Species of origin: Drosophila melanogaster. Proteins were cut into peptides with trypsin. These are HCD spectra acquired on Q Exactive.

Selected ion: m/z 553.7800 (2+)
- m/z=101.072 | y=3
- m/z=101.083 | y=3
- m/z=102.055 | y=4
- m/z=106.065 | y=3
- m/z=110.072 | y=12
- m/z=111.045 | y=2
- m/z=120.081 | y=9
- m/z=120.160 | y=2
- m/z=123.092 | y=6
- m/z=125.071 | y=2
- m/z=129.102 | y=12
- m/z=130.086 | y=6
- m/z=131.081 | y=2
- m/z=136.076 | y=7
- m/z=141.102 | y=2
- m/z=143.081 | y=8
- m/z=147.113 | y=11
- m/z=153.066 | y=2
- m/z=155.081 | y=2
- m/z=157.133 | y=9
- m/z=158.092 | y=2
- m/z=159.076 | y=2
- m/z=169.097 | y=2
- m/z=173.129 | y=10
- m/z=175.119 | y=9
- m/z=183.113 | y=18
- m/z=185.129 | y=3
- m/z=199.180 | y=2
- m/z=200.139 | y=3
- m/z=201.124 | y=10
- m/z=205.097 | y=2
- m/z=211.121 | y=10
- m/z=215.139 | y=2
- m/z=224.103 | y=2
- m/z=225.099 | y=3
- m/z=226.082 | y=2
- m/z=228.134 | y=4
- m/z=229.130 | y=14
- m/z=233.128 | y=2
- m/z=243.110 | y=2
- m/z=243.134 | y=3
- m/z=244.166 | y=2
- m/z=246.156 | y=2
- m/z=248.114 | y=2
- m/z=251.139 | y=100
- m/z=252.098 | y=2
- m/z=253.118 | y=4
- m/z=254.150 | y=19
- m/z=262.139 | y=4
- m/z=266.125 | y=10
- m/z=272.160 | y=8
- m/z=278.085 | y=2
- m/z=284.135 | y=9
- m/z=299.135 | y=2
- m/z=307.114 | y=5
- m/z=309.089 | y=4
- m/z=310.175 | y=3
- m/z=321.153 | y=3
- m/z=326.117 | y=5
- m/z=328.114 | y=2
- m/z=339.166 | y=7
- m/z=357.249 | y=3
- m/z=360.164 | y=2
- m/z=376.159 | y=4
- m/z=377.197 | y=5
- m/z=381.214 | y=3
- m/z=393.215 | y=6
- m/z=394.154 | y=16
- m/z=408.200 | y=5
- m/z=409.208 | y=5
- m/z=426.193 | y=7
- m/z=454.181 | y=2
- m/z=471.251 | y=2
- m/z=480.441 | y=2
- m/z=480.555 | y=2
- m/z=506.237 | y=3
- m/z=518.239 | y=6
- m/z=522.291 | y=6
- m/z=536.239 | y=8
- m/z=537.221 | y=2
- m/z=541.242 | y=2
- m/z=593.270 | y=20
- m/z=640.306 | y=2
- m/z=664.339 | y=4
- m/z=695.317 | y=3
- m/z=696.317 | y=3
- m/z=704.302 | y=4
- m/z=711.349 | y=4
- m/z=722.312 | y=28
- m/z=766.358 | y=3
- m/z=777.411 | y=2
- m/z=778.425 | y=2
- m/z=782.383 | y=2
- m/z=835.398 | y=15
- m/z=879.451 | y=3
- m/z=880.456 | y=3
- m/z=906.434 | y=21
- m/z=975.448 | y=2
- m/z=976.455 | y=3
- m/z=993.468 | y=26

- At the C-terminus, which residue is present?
  Arginine (R)

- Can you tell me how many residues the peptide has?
  Number of residues: 10.

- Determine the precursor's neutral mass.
  From (m/z − 1.00728) × 2 we get 1105.545 Da.

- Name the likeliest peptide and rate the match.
  ISAIESEMAR (almost certain, 99%)

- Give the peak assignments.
  immonium E 102.06; y1-NH3 158.09; a2 173.13; y1 175.12; b2-H2O 183.11; b2 201.12; y2-NH3 229.13; a3 244.17; y2 246.16; b3-H2O 254.15; b3 272.16; y3 377.20; y4 506.24; y5 593.27; y6-H2O 704.30; y6 722.31; y7 835.40; y8 906.43; y9-H2O 975.45; y9 993.47

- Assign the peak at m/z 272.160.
  The peak at m/z 272.160 belongs to b3, i.e. the first 3 residues (ISA), charge 1+.

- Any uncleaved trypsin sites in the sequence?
  No, none.

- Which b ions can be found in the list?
  b2 and b3.